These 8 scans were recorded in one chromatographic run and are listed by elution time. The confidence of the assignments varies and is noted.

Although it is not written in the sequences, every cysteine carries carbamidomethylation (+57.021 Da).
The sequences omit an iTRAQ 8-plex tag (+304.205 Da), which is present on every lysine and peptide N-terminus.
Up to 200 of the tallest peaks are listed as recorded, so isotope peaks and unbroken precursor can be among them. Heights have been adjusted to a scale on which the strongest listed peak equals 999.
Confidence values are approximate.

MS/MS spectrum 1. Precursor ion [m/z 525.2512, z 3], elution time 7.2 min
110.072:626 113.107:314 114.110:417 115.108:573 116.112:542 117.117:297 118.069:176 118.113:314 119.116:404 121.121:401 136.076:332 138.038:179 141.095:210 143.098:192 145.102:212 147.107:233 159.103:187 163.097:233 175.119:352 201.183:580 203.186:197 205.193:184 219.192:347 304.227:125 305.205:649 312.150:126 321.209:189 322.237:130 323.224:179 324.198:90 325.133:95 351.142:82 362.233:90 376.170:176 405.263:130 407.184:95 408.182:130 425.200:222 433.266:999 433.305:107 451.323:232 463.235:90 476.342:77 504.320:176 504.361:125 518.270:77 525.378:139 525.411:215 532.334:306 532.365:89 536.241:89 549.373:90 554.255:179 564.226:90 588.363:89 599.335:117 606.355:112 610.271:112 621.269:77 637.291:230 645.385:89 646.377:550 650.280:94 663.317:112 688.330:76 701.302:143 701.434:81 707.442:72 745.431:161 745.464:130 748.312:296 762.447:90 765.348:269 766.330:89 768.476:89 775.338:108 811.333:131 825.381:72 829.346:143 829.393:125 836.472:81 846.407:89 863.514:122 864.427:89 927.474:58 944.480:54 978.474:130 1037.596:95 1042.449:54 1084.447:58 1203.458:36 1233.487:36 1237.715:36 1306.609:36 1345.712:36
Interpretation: unidentified

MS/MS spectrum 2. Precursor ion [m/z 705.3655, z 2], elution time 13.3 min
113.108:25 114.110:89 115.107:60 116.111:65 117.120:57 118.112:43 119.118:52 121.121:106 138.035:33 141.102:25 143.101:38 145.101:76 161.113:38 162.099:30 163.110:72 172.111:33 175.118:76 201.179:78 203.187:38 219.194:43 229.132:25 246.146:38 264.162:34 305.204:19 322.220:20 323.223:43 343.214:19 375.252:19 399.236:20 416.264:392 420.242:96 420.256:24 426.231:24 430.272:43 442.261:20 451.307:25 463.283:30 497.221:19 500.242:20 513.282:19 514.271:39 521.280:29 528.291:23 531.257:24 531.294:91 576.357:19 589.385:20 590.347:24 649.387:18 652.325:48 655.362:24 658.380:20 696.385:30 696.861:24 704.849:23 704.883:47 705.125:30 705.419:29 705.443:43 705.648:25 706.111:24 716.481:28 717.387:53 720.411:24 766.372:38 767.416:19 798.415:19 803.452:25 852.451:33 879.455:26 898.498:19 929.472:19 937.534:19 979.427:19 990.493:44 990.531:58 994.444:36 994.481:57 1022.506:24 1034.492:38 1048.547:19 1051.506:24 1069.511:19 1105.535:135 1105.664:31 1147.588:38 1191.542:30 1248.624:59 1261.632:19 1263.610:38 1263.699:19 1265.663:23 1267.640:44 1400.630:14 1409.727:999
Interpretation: no reliable match

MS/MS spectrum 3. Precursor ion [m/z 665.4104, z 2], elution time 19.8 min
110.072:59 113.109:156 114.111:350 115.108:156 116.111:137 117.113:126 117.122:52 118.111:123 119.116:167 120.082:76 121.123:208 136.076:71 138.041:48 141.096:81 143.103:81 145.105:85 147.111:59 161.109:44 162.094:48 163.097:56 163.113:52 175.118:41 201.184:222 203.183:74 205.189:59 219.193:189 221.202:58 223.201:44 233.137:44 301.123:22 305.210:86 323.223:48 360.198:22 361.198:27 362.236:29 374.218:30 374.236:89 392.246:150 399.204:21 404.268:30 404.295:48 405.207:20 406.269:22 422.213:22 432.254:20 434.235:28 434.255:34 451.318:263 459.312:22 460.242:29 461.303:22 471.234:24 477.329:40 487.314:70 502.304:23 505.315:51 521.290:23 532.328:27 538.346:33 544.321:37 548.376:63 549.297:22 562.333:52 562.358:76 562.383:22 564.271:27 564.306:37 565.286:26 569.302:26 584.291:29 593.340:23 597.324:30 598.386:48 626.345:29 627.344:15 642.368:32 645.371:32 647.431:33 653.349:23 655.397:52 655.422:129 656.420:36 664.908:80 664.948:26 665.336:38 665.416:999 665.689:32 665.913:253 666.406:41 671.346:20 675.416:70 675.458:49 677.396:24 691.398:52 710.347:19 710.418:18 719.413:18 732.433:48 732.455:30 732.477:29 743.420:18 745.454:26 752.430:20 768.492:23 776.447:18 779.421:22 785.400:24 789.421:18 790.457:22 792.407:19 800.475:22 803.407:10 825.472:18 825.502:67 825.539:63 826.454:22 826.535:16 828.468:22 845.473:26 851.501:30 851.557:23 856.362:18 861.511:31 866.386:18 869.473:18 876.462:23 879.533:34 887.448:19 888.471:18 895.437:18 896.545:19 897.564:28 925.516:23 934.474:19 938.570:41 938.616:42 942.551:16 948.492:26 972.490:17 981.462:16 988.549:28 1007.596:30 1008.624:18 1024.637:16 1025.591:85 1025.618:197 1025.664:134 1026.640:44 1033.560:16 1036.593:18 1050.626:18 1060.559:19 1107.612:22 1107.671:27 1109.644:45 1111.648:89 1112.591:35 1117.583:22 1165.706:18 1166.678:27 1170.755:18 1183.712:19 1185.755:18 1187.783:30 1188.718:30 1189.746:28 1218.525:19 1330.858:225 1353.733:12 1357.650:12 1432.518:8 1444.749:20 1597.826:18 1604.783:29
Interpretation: SIGLGFK
Probability correct: 0.85
Close rivals: none of these (0.15)
Peaks accounted for: tag reporter at 114.111, y1 at 451.318, tag reporter at 121.123, tag reporter at 119.116, tag reporter at 113.109, tag reporter at 115.108, b1 at 392.246, tag reporter at 116.111, tag reporter at 117.113, tag reporter at 118.111, cleaved tag at 305.210, b3 at 562.358, b2-H2O at 487.314, y5 at 825.502, tag reporter at 117.122, y3 at 655.397, y2 at 598.386, y6 at 938.616, a2 at 477.329, b6 at 879.533, b6-H2O at 861.511, b5 at 732.455, y4 at 768.492

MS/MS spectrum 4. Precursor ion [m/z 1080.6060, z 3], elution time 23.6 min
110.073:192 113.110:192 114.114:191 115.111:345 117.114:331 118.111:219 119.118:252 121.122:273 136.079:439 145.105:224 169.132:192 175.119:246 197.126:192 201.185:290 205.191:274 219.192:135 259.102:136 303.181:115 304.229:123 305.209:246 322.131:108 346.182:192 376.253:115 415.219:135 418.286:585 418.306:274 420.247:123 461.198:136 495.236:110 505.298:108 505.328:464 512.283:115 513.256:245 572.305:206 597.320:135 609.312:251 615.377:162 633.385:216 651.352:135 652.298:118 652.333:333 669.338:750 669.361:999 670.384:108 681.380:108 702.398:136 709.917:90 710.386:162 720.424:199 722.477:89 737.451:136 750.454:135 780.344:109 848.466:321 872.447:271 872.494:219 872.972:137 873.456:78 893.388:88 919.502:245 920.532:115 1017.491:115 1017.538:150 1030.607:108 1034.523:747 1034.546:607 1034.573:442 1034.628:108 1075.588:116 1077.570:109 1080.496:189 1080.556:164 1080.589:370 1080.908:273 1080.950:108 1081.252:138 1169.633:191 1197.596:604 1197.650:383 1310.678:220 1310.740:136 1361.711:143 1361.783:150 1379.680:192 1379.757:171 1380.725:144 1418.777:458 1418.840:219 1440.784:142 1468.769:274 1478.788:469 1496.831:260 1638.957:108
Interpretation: LSQSQADYISVPVEGPYKPPHYR
Probability correct: 0.99
Close rivals: none found
Peaks accounted for: y5 at 669.338, b7 at 1034.546, b8 at 1197.596, b11-H2O at 1478.788, b2 at 505.328, y9 at 1418.777, Y immonium at 136.079, tag reporter at 115.111, y5-NH3 at 652.333, tag reporter at 117.114, b5 at 848.466, tag reporter at 121.122, tag reporter at 119.118, y1 at 175.119, cleaved tag at 305.209, b6 at 919.502, b9 at 1310.678, tag reporter at 118.111, y12 2+ at 872.494, b3 at 633.385, b4 at 720.424, H immonium at 110.073, tag reporter at 113.110, b10-H2O at 1379.680, tag reporter at 114.114, b3-H2O at 615.377, y8 at 1361.783, b4-H2O at 702.398, int(PPHY) at 495.236, y8 2+ at 681.380

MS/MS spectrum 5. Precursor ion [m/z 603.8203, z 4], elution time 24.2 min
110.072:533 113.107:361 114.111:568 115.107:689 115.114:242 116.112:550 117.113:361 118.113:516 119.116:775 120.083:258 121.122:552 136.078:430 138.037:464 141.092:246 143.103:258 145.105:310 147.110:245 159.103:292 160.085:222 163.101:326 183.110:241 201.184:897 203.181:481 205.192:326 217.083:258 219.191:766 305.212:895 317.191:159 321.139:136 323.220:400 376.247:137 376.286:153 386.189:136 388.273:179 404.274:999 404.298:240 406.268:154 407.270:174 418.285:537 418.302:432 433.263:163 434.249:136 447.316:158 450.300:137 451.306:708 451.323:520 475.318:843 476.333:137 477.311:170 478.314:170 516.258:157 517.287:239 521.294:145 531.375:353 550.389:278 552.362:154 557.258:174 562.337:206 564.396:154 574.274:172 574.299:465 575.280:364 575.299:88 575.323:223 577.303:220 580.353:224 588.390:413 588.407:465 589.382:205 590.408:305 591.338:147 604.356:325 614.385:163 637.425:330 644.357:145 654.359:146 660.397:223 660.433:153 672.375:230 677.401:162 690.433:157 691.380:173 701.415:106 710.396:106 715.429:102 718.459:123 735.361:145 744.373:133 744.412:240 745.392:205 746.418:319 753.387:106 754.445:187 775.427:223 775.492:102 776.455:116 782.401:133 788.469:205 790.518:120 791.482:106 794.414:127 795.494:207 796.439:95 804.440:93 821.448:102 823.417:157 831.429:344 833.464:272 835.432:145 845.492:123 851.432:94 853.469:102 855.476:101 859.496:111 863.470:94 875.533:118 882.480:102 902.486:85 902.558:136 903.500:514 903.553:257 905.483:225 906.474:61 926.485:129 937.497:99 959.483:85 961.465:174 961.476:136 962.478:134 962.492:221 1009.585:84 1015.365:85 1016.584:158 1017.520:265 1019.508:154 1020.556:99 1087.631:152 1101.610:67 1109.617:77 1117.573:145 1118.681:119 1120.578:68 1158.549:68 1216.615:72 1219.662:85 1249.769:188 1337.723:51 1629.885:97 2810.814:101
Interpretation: ILEDQIAESGEQSASVK
Probability correct: 0.90
Close rivals: none found
Peaks accounted for: tag reporter at 119.116, tag reporter at 115.107, tag reporter at 114.111, tag reporter at 121.122, tag reporter at 116.112, y1 at 451.323, tag reporter at 118.113, b5 at 903.500, b1 at 418.302, tag reporter at 113.107, tag reporter at 117.113, b2 at 531.375, y3 at 637.425, y12-H2O 2+ at 746.418, y2 at 550.389, tag reporter at 115.114, y5 at 795.494, b6 at 1016.584, y4-H2O at 690.433, b3 at 660.433, b7 at 1087.631, y8 at 1109.617

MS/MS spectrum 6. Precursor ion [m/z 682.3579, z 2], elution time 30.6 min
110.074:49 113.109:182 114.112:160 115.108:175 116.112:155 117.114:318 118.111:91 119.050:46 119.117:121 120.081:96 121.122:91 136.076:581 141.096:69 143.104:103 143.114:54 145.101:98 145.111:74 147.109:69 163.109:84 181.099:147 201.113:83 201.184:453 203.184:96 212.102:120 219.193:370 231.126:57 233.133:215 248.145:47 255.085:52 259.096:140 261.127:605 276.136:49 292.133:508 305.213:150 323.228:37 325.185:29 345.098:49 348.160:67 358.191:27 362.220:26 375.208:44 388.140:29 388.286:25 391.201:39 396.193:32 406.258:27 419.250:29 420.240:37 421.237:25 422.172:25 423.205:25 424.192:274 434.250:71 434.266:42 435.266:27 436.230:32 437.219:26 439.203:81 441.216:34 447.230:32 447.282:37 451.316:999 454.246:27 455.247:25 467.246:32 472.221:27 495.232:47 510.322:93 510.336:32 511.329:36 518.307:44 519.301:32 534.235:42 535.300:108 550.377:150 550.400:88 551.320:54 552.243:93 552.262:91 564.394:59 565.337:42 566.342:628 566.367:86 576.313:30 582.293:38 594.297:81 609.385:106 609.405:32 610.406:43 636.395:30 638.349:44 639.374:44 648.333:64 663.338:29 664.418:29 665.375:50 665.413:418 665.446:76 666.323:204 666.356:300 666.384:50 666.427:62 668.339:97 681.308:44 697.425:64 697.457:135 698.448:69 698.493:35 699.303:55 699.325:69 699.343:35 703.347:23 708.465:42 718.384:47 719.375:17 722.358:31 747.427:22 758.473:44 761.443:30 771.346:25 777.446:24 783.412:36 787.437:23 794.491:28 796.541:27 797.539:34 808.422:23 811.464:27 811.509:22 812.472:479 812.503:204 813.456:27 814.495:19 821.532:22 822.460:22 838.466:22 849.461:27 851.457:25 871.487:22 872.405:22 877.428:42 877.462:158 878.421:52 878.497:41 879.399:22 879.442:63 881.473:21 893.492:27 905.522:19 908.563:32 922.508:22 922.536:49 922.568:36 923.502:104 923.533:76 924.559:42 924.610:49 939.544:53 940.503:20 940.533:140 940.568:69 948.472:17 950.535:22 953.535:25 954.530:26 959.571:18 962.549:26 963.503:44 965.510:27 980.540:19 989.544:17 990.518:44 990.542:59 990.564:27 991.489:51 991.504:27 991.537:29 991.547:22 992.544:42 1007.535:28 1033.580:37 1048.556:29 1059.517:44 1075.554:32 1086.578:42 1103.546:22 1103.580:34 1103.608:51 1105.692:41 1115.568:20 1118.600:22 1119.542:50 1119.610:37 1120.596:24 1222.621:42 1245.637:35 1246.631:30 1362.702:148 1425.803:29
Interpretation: none found

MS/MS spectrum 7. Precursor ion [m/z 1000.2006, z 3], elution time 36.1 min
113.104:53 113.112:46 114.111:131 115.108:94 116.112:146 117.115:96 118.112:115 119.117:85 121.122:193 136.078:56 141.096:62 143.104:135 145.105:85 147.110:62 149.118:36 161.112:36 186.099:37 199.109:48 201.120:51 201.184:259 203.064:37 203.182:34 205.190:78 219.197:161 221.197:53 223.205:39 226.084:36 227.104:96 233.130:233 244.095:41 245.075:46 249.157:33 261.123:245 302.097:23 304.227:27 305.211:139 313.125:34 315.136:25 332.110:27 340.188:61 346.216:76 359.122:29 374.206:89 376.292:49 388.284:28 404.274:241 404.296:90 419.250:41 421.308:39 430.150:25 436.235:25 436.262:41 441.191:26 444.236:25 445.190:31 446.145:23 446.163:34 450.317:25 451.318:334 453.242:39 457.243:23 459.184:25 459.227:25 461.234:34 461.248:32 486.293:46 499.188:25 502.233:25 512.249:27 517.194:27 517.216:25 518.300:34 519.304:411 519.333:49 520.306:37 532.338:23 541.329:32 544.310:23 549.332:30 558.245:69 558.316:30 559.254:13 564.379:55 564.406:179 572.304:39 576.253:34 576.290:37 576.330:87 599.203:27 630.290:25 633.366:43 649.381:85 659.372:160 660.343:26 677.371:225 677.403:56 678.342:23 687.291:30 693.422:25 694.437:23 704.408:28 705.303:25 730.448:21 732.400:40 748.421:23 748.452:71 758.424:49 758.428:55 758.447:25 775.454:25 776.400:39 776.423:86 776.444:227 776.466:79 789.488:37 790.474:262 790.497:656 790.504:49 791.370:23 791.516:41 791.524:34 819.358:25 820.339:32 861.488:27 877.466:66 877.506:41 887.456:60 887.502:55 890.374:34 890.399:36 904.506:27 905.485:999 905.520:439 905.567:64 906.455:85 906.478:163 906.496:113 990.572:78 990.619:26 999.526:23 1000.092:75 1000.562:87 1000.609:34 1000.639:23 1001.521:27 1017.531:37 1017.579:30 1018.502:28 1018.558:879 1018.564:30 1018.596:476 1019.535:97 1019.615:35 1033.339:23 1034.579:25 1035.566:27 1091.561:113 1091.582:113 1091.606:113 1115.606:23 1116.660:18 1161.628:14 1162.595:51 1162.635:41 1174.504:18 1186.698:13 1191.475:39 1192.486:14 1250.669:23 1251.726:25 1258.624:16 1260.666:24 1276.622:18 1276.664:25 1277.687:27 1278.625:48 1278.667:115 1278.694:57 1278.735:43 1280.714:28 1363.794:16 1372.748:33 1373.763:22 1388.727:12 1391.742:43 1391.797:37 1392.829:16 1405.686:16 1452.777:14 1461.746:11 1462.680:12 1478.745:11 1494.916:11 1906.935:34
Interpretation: VDGTVEIPYISDENAGEDPELK
Probability correct: 0.99
Close rivals: none found
Peaks accounted for: b6 at 905.485, b7 at 1018.558, y4 at 790.497, y5 at 905.520, b2 at 519.304, y1 at 451.318, int(PY) at 261.123, b1 at 404.274, int(PY-CO) at 233.130, b5 at 776.444, b4 at 677.371, tag reporter at 121.122, y2 at 564.406, b4-H2O at 659.372, tag reporter at 116.112, cleaved tag at 305.211, tag reporter at 114.111, tag reporter at 118.112, y7 at 1091.582, tag reporter at 117.115, int(PE) at 227.104, tag reporter at 115.108, int(IPY) at 374.206, b3 at 576.330, a4 at 649.381, tag reporter at 119.117, a7 at 990.572, a5 at 748.452, int(EIP) at 340.188, b9 at 1278.694, Y immonium at 136.078, b5-H2O at 758.428, y5-H2O at 887.502, tag reporter at 113.104, a1 at 376.292, int(PE-CO) at 199.109, tag reporter at 113.112, int(DE) at 245.075, y8 at 1162.635, int(SD) at 203.064, b2 M+1 at 520.306, y6-NH3 at 1017.531, b10 at 1391.797, int(ISDE) at 445.190, b3-H2O at 558.316, int(DEN) at 359.122, int(SDE) at 332.110, y6 at 1034.579, int(PYISDE) at 705.303, y9 at 1276.664, b9-H2O at 1260.666, int(GED) at 302.097, b8 at 1115.606, y10 at 1405.686

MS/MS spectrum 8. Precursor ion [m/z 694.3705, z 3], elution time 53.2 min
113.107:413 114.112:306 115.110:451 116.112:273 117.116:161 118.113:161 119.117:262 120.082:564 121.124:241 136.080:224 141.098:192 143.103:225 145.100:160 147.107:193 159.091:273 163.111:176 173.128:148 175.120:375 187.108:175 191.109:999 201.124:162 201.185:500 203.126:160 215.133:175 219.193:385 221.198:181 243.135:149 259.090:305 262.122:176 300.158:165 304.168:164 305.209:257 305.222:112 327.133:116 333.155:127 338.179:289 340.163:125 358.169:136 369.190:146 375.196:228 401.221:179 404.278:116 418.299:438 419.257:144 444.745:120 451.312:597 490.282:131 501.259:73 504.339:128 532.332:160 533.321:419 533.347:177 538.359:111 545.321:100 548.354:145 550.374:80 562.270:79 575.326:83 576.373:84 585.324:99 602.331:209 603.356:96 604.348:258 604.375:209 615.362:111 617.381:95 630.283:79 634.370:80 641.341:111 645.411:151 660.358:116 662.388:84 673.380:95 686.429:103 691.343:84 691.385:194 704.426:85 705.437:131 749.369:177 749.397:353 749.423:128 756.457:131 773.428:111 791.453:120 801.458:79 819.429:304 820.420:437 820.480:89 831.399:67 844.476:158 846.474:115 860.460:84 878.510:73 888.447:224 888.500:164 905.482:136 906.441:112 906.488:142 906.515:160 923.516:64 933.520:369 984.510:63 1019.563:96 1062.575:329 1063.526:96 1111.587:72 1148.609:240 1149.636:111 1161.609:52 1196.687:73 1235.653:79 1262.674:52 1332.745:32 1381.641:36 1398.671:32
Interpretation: NLCGDALVNAIICGMR
Probability correct: 0.35
Close rivals: none of these (0.65)
Peaks accounted for: tag reporter at 115.110, y7 at 820.420, tag reporter at 113.107, y1 at 175.120, b4 at 749.397, tag reporter at 114.112, tag reporter at 116.112, tag reporter at 119.117, y6 2+ at 375.196, tag reporter at 118.113, tag reporter at 117.116, b1 at 419.257, a2 at 504.339

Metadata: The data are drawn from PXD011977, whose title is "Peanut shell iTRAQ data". The sample was sourced from Arachis hypogaea. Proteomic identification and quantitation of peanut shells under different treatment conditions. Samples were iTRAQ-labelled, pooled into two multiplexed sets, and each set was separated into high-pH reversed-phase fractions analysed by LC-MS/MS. The sample: run type: fraction series; material: shell; extract: high-pH reversed-phase peptide fraction; itraq channels: mixed treatment conditions. The proteins were cleaved with trypsin. Instrument used: TripleTOF 5600.